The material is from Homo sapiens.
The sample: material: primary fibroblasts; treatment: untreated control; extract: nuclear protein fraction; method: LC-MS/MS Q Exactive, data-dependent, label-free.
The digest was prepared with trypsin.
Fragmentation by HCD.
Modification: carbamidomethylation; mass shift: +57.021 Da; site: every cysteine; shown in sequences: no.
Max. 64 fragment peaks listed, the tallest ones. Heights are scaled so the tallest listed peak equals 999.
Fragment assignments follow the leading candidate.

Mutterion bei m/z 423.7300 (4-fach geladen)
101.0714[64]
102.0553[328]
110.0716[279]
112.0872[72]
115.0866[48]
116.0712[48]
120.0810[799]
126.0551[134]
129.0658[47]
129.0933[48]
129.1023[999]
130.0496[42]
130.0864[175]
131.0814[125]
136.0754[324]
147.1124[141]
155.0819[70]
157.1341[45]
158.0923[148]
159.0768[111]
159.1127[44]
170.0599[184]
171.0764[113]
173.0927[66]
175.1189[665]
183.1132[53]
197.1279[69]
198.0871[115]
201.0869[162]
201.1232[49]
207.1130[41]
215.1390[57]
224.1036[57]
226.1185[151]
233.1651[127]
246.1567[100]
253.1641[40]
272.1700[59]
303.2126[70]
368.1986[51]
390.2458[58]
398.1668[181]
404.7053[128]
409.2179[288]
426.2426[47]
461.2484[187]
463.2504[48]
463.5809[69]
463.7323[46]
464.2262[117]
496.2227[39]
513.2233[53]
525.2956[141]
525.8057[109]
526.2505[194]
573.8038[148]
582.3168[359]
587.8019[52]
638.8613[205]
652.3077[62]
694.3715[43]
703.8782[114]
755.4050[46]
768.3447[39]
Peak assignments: 101.0714 (a1), 102.0553 (imm E), 112.0872 (imm R-NH3), 136.0754 (imm Y), 158.0923 (y1-NH3), 175.1189 (y1), 198.0871 (b2-H2O), 246.1567 (y2), 398.1668 (b4-H2O), 404.7053 (y6++), 409.2179 (y3), 426.2426 (y10+++), 461.2484 (y7++), 525.2956 (y8++), 573.8038 (y9-NH3++), 582.3168 (y9++), 638.8613 (y10++), 652.3077 (y5), 694.3715 (y11-H2O++)
Suggested sequence: QSAELNKLRQDYAR (confidence 90%)
Modifications: none
Elemental formula: C71H118N24O24
Share of listed intensity explained: 40%
Protein match: Kinectin (KTN1, Q86UP2)
Position in protein: 444-457
Measured neutral mass: 1690.891 Da
Order not shown by the fragments: Q1-E4, Q10-D11